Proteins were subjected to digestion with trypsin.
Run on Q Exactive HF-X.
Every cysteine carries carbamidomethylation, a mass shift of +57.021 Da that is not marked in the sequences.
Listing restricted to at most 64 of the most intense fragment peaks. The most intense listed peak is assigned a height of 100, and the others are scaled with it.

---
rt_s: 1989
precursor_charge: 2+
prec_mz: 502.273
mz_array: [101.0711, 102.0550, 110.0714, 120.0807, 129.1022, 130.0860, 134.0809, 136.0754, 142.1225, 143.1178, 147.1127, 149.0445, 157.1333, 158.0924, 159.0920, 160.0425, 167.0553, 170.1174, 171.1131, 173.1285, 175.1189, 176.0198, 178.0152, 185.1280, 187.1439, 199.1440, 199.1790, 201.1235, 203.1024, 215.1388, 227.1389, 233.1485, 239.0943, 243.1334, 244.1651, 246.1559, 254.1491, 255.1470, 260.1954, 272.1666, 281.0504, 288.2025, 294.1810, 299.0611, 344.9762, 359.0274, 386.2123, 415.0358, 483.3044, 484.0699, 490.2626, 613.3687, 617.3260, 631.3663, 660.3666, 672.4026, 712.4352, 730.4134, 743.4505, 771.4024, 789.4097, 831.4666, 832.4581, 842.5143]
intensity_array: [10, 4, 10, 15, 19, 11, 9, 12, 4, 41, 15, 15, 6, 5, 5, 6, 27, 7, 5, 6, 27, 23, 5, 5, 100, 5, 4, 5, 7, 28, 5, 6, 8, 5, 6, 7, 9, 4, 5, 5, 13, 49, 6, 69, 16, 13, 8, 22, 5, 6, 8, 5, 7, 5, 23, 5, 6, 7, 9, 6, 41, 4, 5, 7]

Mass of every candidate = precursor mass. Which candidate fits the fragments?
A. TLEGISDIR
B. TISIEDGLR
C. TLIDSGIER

Answer: A

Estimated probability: 0.99
Explained peaks: [(102.0550, "immonium E"), (158.0924, "y1-NH3"), (175.1189, "y1"), (187.1439, "a2"), (215.1388, "b2"), (288.2025, "y2"), (490.2626, "y4"), (660.3666, "y6"), (771.4024, "y7-H2O"), (789.4097, "y7")]